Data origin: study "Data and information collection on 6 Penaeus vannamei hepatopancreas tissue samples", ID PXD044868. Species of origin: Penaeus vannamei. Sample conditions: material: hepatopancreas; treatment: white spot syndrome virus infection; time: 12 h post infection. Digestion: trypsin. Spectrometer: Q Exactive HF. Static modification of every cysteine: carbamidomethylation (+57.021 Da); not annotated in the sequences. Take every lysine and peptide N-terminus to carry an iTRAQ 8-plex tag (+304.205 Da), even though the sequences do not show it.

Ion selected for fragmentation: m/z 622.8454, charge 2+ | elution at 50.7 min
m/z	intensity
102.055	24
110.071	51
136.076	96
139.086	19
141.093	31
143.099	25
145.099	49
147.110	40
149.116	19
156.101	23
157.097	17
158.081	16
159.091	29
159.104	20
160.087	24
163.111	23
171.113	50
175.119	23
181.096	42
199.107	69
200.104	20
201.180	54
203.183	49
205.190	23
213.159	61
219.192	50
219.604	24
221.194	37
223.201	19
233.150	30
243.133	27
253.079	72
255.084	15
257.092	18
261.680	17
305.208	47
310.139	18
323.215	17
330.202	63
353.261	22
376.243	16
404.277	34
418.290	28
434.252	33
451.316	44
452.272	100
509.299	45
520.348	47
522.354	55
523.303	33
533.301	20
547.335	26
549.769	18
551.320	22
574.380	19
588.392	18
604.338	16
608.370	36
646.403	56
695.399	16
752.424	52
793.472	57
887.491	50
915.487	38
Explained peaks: 136.076 Imm-Y, 233.150 y2, 330.202 y3, 452.272 b1, 509.299 b2, 608.370 b3, 695.399 b4, 752.424 b5, 887.491 a6, 915.487 b6
Top candidate: FGVSGYPTL (firm, 99%)
Modifications: only the fixed ones
Molecular formula: C52[13C]7H89N12[15N]O16
Monoisotopic mass: 1243.6755 Da
Precursor error: +0.6 ppm
Matched intensity: 23%
Source protein: Protein disulfide-isomerase (C7M84_004883, A0A423TJ95)
Organism: Penaeus vannamei
Peptide ends: one end was not made by the enzyme